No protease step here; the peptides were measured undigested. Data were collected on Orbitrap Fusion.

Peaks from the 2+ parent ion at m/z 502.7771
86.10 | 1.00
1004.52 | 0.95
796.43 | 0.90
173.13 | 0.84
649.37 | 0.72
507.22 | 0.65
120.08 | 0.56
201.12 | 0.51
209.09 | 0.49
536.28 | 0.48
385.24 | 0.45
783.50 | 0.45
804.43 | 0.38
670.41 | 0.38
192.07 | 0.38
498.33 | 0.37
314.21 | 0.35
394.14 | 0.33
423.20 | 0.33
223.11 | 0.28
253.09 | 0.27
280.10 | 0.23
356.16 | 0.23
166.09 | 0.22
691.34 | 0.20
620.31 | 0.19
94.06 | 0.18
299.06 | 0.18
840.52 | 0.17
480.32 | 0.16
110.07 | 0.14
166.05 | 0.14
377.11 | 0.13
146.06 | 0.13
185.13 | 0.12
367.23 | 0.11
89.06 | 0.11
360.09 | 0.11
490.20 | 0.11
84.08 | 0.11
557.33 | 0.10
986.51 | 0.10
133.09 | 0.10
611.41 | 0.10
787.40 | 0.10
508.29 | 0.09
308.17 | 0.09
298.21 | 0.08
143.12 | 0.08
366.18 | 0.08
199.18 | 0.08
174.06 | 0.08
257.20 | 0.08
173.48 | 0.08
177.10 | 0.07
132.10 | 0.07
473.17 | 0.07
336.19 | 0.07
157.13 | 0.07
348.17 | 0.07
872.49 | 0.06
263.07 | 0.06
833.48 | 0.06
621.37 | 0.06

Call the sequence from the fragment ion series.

Converting the precursor at m/z 502.7771 (2+) to neutral mass gives 1003.540 Da.

We read the y series from the C-terminus, starting from water plus a proton (19.018):
y1 166.05: +147.03 = M(+15.99)
y2 280.10: +114.05 = N
y3 394.14: +114.04 = N
y4 507.22: +113.08 = L/I
y5 620.31: +113.09 = L/I
y6 691.34: +71.03 = A
y7 804.43: +113.09 = L/I
From the last y ion to the intact peptide (MH+): 200.12 = a gap that fits L/I + S, or T + V (order open)

Reading from the N-terminal end, the b series starts at a proton (1.007):
b2 201.12: +200.11 = a gap that fits L/I + S, or T + V (order open)
b3 314.21: +113.09 = L/I
b4 385.24: +71.03 = A
b5 498.33: +113.09 = L/I
b6 611.41: +113.08 = L/I
From the last b ion to the whole peptide (MH+, less water): 375.13 = a stretch that the mass alone does not identify

Putting the steps together: [gap 200.11]LALLNNM[Oxidation]. This is not a full sequence. L is written for L/I.

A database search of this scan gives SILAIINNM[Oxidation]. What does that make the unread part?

SI accounts for the 200.11 gap (calc. 200.116).
Calculated mass 1003.537 Da; observed 1003.540 Da.

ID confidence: 0.99
Ion assignments: {"86.10": "Imm-L/I", "173.13": "a(2)", "507.22": "y(4)", "201.12": "b(2)", "385.24": "b(4)", "804.43": "y(7)", "498.33": "b(5)", "314.21": "b(3)", "394.14": "y(3)", "280.10": "y(2)", "691.34": "y(6)", "620.31": "y(5)", "480.32": "b(5)-H2O", "166.05": "y(1)", "377.11": "y(3)-NH3", "185.13": "int LA", "367.23": "b(4)-H2O", "490.20": "y(4)-NH3", "611.41": "b(6)", "787.40": "y(7)-NH3", "298.21": "int ILA", "157.13": "int LA-CO", "263.07": "y(2)-NH3"}
Likely co-fragmented peptide: KITDVIIGF, 2+, precursor 503.30. Ions: y(1) 166.09, y(2) 223.11, y(3) 336.19, b(5) 557.33, b(6) 670.41, b(7) 783.50, b(8) 840.52